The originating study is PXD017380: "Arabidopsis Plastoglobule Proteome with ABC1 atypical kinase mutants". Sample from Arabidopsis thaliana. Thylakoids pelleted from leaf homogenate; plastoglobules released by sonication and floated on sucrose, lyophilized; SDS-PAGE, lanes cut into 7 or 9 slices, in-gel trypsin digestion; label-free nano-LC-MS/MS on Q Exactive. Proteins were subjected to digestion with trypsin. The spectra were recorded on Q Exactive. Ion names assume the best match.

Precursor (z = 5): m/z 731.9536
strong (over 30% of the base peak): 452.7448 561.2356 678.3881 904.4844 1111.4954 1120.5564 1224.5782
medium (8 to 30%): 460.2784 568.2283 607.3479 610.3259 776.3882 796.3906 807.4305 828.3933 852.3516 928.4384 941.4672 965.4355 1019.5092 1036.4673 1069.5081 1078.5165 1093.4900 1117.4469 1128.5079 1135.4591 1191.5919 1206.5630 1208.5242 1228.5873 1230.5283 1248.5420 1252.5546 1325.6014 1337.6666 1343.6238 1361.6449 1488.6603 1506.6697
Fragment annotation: no ion series assigned
Proposed sequence: unknown
Measured neutral mass: 3654.732 Da